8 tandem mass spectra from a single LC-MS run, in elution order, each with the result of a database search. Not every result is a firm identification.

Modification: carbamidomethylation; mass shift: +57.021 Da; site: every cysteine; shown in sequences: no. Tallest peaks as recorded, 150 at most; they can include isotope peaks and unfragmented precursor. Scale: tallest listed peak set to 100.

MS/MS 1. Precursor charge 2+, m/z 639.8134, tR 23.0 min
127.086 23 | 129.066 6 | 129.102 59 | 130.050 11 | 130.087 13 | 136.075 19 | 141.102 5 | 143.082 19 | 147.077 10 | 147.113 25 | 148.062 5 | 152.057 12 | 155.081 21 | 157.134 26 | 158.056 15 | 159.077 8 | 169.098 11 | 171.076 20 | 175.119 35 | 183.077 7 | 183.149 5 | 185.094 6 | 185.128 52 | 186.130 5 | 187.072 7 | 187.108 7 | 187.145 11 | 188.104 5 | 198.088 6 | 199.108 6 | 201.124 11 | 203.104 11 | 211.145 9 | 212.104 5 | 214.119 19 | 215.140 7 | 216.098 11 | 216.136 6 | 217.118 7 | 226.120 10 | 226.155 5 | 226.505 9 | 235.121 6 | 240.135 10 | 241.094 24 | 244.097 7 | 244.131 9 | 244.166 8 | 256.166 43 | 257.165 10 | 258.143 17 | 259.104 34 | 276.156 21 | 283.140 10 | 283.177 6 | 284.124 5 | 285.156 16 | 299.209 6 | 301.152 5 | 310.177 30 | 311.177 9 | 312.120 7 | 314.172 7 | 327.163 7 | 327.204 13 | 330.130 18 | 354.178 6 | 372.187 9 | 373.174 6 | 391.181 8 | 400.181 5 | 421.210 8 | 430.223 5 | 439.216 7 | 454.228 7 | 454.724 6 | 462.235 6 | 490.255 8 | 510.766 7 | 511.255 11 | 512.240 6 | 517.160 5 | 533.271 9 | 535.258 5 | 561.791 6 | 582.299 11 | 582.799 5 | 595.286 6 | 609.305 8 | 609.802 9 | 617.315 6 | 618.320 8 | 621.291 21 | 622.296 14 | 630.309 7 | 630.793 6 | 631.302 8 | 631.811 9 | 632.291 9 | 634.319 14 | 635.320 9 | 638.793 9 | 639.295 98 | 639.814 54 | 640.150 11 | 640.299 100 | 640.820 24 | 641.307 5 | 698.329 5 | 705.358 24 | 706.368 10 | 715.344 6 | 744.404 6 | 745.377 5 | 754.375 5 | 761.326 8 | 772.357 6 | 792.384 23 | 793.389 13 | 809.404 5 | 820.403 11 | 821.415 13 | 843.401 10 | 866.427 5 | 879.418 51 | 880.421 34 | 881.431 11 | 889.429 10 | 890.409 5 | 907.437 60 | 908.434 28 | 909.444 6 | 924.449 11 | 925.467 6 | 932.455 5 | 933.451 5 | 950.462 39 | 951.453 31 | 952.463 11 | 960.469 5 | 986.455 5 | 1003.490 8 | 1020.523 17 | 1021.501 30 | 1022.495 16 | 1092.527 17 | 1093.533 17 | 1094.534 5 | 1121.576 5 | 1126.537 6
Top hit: [Carbamyl]-NTLSDSKVDEK
Confidence: 0.90
PTMs: carbamylation on the N-terminus | Elemental formula: C51H87N15O23 | Precursor error: +1.8 ppm | Bond coverage: 8 of 10 | Precursor neutral mass: 1277.612 Da
Peak annotations: 129.102 = y1-H2O, 130.087 = y1-NH3, 147.113 = y1, 158.056 = b1, 241.094 = b2-H2O, 258.143 = y2-H2O, 259.104 = b2, 276.156 = y2, 354.178 = b3-H2O, 372.187 = b3, 373.174 = y3-H2O, 391.181 = y3, 454.228 = y8++, 490.255 = y4, 510.766 = y9++, 631.302 = parent-NH3++, 639.814 = parent++, 772.357 = b7-NH3, 820.403 = y7, 889.429 = y8-H2O, 890.409 = y8-NH3, 907.437 = y8, 908.434 = y8 13C, 909.444 = y8 13C2, 1003.490 = y9-NH3, 1020.523 = y9, 1121.576 = y10

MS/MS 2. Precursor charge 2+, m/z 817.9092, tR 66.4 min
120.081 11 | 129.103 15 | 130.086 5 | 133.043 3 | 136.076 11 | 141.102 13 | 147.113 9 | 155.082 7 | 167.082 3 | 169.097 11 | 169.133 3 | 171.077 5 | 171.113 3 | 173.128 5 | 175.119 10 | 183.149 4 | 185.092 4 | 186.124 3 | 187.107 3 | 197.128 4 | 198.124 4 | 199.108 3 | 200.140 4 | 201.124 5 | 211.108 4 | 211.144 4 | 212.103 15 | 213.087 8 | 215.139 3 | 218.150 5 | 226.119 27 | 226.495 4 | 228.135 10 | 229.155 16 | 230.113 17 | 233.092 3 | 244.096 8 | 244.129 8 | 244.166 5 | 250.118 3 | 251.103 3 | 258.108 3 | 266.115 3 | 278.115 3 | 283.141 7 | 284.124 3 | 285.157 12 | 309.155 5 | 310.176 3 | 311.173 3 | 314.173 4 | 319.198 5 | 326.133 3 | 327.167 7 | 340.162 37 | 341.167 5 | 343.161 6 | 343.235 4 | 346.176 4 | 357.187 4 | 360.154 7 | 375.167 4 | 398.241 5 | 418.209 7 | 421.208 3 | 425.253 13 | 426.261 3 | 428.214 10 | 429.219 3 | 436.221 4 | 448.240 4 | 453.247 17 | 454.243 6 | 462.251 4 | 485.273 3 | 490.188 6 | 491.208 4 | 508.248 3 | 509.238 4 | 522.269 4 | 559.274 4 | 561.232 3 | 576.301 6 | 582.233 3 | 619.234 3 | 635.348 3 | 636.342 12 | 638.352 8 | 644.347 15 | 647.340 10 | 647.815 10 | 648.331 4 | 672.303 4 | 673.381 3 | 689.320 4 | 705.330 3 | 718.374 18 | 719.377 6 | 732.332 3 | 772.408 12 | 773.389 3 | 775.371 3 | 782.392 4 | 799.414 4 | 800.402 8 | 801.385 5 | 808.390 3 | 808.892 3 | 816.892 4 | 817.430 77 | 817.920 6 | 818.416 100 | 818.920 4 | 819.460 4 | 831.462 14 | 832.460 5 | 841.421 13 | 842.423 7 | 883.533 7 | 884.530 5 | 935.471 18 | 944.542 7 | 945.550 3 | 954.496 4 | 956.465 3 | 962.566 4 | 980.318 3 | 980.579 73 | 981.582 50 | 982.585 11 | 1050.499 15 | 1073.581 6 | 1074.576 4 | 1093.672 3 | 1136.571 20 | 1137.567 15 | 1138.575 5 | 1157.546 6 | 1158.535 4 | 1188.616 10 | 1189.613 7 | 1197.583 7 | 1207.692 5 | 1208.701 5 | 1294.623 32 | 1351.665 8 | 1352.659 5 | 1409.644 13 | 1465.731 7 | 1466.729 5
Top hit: APNYDELLAAQETAK with an M+1 precursor
Confidence: 0.99
PTMs: none | Elemental formula: C71H112N18O26 | Bond coverage: 13 of 14 | Precursor neutral mass: 1633.804 Da (M+1 peak)
Peak annotations: 129.103 = y1-H2O, 130.086 = y1-NH3, 136.076 = Y immonium, 141.102 = a2, 147.113 = y1, 169.097 = b2, 200.140 = y2-H2O, 201.124 = y2-NH3, 218.150 = y2, 266.115 = b3-NH3, 283.141 = b3, 319.198 = y3, 448.240 = y4, 559.274 = y5-NH3, 561.232 = b5, 576.301 = y5, 647.340 = y6, 718.374 = y7, 719.377 = y7 13C, 831.462 = y8, 832.460 = y8 13C, 944.542 = y9, 945.550 = y9 13C, 1073.581 = y10, 1074.576 = y10 13C, 1188.616 = y11, 1189.613 = y11 13C, 1351.665 = y12, 1352.659 = y12 13C, 1465.731 = y13, 1466.729 = y13 13C

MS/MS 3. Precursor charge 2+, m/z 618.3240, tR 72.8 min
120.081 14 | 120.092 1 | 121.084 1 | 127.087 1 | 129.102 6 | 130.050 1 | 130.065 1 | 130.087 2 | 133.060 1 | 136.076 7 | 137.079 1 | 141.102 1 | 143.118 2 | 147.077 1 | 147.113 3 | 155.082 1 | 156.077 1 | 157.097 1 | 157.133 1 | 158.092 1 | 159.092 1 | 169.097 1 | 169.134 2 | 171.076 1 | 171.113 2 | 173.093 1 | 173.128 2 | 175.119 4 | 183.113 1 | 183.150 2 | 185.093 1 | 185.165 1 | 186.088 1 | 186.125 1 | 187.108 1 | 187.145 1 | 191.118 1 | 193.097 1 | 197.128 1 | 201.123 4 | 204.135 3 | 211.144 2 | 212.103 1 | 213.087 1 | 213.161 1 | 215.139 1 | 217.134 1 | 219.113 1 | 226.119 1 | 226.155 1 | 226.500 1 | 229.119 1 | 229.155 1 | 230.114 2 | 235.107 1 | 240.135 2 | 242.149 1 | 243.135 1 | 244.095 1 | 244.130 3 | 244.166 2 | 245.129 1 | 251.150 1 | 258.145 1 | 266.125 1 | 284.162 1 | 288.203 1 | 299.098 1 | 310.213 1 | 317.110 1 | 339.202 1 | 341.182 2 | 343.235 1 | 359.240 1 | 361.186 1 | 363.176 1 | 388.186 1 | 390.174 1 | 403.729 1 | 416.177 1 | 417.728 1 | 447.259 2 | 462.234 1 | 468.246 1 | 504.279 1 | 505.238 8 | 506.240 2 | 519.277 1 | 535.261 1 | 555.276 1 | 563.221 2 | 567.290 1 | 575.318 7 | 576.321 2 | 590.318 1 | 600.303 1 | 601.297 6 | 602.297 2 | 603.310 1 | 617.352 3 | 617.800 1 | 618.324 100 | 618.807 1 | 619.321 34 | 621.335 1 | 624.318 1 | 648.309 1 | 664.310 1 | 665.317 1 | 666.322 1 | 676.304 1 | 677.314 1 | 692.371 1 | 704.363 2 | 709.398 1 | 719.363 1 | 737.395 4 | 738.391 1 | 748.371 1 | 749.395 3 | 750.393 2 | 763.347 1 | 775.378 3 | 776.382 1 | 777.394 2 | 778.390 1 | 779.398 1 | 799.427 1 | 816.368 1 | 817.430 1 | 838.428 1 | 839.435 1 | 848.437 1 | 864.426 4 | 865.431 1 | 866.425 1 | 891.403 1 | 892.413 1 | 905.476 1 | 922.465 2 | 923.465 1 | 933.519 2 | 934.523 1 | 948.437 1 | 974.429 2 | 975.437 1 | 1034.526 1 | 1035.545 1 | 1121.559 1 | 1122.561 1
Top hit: LSGLSLESLCR with an M+1 precursor
Confidence: 0.90
PTMs: only the fixed ones | Elemental formula: C51H91N15O18S | Bond coverage: 8 of 10 | Precursor neutral mass: 1234.633 Da (M+1 peak)
Peak annotations: 158.092 = y1-NH3, 173.128 = a2, 175.119 = y1, 183.113 = b2-H2O, 201.123 = b2, 240.135 = b3-H2O, 258.145 = b3, 535.261 = y4, 664.310 = y5, 665.317 = y5 13C, 777.394 = y6, 864.426 = y7, 865.431 = y7 13C, 1034.526 = y9, 1121.559 = y10, 1122.561 = y10 13C

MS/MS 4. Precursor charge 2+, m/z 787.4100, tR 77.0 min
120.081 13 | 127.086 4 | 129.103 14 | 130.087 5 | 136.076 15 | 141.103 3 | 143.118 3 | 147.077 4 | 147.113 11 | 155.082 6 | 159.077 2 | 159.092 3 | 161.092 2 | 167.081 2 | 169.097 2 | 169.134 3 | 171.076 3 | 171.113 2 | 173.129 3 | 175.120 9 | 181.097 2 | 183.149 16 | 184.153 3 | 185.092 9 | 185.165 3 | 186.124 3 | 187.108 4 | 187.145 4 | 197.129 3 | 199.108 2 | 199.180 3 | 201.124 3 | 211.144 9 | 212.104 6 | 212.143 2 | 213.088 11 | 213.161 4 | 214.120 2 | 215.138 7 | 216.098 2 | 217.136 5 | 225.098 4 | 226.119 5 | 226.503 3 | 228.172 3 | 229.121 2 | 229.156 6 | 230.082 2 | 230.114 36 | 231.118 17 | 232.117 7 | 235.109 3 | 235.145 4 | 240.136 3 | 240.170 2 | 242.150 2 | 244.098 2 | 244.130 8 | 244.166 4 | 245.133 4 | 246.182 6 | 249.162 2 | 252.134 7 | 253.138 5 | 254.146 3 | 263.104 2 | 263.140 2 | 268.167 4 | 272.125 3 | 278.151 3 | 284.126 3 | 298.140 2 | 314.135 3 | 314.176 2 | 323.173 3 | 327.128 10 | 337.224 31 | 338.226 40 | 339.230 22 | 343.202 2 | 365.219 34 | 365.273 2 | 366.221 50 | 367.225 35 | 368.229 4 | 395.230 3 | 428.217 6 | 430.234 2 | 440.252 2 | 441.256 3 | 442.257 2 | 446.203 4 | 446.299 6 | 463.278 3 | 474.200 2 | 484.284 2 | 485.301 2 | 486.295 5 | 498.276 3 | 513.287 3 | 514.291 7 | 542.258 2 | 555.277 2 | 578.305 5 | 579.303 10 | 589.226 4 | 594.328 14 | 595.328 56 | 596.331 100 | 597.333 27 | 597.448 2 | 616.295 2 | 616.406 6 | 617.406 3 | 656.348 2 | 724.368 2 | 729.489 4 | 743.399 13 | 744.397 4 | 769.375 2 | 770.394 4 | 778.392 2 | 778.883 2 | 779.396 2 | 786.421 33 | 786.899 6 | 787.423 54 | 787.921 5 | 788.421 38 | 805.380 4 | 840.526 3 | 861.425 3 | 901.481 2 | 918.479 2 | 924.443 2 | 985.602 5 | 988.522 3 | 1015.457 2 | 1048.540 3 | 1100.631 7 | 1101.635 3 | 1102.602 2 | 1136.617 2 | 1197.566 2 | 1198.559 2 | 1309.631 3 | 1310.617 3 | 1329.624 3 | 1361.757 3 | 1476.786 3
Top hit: PDNFDQQLGISIVK
Confidence: 0.90
PTMs: none | Elemental formula: C70H112N18O23 | Precursor error: -5.9 ppm | Bond coverage: 11 of 13 | Precursor neutral mass: 1572.805 Da
Peak annotations: 120.081 = F immonium, 129.103 = y1-H2O, 130.087 = y1-NH3, 147.113 = y1, 185.092 = a2, 213.088 = b2, 228.172 = y2-H2O, 229.156 = y2-NH3, 246.182 = y2, 327.128 = b3, 446.203 = a4, 446.299 = y4, 474.200 = b4, 589.226 = b5, 616.406 = y6, 617.406 = y6 13C, 729.489 = y7, 840.526 = y8-NH3, 985.602 = y9, 1015.457 = b9, 1100.631 = y10, 1101.635 = y10 13C, 1197.566 = b11-H2O, 1198.559 = b11-H2O 13C, 1310.617 = b12-H2O, 1361.757 = y12, 1476.786 = y13

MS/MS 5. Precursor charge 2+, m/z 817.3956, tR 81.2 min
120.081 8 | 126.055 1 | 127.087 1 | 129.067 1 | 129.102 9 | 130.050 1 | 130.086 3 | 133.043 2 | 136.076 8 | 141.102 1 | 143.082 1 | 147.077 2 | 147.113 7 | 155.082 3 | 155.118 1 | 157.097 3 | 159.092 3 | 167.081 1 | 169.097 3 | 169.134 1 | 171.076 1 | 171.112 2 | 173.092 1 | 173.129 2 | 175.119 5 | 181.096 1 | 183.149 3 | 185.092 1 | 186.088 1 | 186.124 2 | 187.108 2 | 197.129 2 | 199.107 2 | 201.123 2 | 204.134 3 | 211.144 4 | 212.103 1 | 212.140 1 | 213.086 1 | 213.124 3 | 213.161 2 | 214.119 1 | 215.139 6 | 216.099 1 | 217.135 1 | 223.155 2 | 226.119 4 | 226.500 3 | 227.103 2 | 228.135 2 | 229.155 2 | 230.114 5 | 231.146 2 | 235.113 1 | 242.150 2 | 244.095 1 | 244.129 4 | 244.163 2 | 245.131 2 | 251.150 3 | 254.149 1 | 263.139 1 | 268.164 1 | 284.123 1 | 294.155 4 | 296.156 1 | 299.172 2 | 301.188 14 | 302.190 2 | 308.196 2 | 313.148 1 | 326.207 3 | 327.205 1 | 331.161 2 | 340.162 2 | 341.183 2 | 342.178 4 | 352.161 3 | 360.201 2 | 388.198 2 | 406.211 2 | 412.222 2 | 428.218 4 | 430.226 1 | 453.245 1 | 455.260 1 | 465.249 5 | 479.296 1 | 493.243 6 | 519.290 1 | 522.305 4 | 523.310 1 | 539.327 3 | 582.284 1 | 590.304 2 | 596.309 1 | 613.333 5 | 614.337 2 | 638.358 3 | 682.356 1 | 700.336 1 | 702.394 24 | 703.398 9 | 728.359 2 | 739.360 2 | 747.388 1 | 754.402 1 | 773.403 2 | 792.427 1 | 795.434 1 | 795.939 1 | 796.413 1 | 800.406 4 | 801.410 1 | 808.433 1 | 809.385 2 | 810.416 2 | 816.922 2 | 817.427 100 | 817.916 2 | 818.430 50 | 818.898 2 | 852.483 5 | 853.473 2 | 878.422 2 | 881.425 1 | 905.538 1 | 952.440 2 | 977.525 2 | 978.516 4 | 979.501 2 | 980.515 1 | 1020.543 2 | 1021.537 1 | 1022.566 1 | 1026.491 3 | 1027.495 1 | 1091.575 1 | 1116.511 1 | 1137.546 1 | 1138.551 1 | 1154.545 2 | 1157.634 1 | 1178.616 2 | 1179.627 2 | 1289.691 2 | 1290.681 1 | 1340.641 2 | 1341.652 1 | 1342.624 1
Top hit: [Carbamyl]-LHWQSEGAYLCVK
Confidence: 0.75
Precursor neutral mass: 1632.777 Da
Peak annotations: 129.102 = a1, 130.086 = y1-NH3, 133.043 = C(cam) immonium, 136.076 = Y immonium, 147.113 = y1, 157.097 = b1, 159.092 = W immonium, 229.155 = y2-NH3, 294.155 = b2, 388.198 = y3-H2O, 406.211 = y3, 519.290 = y4, 682.356 = y5, 810.416 = y7, 952.440 = b8, 1026.491 = y9, 1027.495 = y9 13C, 1154.545 = y10, 1340.641 = y11, 1341.652 = y11 13C

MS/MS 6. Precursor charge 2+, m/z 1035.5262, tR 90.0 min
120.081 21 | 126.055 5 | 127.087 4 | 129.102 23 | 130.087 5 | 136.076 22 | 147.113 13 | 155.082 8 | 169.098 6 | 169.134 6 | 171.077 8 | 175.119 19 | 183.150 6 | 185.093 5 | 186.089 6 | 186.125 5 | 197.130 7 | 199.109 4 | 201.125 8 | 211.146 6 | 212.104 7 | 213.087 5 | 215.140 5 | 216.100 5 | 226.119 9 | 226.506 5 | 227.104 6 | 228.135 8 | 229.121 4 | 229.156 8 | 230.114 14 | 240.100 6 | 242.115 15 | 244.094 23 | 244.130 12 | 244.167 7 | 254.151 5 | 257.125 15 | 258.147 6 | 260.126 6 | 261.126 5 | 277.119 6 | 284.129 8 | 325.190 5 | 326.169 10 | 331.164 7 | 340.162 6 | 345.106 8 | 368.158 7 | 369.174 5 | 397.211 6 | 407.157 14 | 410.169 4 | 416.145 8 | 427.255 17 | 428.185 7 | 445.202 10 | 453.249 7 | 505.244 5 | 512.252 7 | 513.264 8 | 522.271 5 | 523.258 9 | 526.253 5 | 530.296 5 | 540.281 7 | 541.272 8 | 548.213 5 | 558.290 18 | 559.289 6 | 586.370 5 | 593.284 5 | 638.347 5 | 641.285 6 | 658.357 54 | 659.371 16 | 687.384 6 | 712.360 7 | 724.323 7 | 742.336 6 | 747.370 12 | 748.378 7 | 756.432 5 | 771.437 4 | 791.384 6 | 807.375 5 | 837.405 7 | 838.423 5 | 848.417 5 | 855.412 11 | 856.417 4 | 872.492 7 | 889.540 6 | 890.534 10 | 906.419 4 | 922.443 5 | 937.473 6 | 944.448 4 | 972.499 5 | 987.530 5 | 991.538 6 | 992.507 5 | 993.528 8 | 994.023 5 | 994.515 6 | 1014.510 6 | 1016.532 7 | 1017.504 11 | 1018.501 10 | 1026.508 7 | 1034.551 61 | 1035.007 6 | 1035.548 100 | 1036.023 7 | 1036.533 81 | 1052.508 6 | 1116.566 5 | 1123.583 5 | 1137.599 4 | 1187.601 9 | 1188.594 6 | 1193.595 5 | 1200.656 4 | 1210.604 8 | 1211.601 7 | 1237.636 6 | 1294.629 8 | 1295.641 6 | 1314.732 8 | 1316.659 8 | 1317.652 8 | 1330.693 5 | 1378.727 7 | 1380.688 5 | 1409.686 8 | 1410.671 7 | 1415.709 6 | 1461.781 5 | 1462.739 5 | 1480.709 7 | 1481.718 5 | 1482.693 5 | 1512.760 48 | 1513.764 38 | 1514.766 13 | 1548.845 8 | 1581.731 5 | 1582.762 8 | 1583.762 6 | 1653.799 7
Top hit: no reliable match
Precursor neutral mass: 2069.038 Da

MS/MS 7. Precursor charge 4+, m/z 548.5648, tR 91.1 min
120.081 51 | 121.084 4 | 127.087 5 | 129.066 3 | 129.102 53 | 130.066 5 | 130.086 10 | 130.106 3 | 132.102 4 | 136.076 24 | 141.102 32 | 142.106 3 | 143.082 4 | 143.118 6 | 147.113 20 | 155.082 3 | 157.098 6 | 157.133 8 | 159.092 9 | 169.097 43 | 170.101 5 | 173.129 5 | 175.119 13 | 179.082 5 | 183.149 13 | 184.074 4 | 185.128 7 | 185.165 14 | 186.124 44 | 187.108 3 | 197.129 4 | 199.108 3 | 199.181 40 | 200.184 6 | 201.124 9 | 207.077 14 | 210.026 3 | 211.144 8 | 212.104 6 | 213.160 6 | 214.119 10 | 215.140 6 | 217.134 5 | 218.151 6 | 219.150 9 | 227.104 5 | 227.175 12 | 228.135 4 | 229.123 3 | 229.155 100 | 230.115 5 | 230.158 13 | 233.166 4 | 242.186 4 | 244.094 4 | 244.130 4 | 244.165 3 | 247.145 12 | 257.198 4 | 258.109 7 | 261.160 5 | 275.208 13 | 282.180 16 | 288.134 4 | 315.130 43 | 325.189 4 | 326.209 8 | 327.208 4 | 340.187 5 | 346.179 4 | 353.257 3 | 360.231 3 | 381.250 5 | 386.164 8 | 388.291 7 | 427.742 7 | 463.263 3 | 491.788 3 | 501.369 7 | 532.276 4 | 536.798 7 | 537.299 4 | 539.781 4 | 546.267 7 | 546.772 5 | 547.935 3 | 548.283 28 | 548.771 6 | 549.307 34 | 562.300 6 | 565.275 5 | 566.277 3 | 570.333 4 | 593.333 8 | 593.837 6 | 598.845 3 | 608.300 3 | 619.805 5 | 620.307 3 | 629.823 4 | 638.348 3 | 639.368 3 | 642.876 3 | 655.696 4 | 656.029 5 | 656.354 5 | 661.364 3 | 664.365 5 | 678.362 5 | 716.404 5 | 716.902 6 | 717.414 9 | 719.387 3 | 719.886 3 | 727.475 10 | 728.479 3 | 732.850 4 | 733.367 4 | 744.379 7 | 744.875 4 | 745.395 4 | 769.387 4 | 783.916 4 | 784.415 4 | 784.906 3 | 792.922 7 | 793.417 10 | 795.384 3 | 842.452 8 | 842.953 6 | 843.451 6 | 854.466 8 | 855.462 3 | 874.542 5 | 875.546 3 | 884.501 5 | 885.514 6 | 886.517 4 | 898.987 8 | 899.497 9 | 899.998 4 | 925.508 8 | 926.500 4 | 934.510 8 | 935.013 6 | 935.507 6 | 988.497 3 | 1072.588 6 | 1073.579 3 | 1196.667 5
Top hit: ILPALVEQMGHQFPE[Methyl]IVKK
Confidence: 0.45
Other candidates: ILPALVEQMGHQFPEIVK[Methyl]K, probability 0.05
The doubt is over which residue is modified.
Precursor neutral mass: 2190.230 Da
Peak annotations (first sequence): 120.081 = F immonium, 121.084 = F immonium 13C, 129.102 = y1-H2O, 130.086 = y1-NH3, 130.106 = y1-H2O 13C, 147.113 = y1, 199.181 = a2, 200.184 = a2 13C, 227.175 = b2, 257.198 = y2-H2O, 275.208 = y2, 282.180 = internal LPA, 381.250 = internal PALV, 570.333 = y9++, 598.845 = y10++, 638.348 = internal PALVEQ, 655.696 = y17+++, 656.029 = y17+++ 13C, 664.365 = y11++, 719.387 = y12-H2O++, 719.886 = y12-H2O++ 13C, 727.475 = y6, 728.479 = y6 13C, 783.916 = y13-H2O++, 784.415 = y13-H2O++ 13C, 792.922 = y13++, 793.417 = y13++ 13C, 842.452 = y14++, 842.953 = y14++ 13C, 843.451 = y14++ 13C2, 874.542 = y7, 875.546 = y7 13C, 898.987 = y15++, 925.508 = y16-H2O++, 934.510 = y16++, 935.013 = y16++ 13C, 935.507 = y16++ 13C2, 1196.667 = y10

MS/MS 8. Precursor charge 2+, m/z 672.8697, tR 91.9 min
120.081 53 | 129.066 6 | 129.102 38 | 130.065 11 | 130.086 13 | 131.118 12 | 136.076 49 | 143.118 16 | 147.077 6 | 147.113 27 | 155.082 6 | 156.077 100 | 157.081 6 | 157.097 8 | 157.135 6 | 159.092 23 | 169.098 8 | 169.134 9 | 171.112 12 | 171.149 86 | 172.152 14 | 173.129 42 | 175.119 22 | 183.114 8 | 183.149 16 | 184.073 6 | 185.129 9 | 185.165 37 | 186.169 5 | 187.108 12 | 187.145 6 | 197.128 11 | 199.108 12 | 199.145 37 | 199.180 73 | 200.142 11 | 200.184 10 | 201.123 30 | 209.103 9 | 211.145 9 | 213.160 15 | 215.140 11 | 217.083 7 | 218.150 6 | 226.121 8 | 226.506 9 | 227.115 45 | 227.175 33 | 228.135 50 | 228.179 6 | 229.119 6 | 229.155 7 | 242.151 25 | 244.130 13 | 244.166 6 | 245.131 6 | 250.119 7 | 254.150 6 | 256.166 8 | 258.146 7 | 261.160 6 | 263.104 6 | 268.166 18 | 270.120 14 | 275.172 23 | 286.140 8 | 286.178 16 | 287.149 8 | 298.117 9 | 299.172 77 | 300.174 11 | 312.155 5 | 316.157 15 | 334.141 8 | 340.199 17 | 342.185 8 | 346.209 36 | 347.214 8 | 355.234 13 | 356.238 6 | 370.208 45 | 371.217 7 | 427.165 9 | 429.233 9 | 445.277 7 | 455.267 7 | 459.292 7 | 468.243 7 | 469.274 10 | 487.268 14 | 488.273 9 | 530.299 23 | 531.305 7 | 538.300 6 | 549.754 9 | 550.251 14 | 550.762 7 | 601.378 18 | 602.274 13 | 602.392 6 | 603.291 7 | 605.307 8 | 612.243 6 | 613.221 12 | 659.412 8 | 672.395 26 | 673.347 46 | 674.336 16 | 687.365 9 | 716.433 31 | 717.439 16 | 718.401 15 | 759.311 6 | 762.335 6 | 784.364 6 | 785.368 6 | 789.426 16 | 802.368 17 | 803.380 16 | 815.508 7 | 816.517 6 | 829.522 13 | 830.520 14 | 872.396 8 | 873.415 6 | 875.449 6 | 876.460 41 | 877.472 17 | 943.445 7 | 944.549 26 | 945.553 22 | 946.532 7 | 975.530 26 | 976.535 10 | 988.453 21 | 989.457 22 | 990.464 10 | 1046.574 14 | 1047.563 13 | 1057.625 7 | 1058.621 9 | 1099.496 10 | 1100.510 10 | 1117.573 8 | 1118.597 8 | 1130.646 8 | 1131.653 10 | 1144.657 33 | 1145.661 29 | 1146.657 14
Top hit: [Carbamyl]-ALAAVSALCVAGAK
Confidence: 0.90
PTMs: carbamylation on the N-terminus | Elemental formula: C57H101N17O18S | Precursor error: +1.3 ppm | Bond coverage: 12 of 13 | Precursor neutral mass: 1343.725 Da
Peak annotations: 129.102 = y1-H2O, 130.086 = y1-NH3, 147.113 = y1, 200.142 = a2, 201.123 = y2-NH3, 218.150 = y2, 228.135 = b2, 242.151 = internal AAV, 256.166 = internal LAA, 258.146 = y3-NH3, 275.172 = y3, 299.172 = b3, 300.174 = b3 13C, 346.209 = y4, 347.214 = y4 13C, 355.234 = internal LAAV, 356.238 = internal LAAV 13C, 370.208 = b4, 445.277 = y5, 469.274 = b5, 538.300 = b6-H2O, 605.307 = y6, 718.401 = y7, 789.426 = y8, 876.460 = y9, 975.530 = y10, 976.535 = y10 13C, 1046.574 = y11

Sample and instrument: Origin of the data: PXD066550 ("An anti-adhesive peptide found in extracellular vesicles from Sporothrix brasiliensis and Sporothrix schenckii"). Organism(s): Sporothrix sp. Digestion: trypsin. Fragmentation was carried out by HCD, with Orbitrap Exploris 480 as the instrument.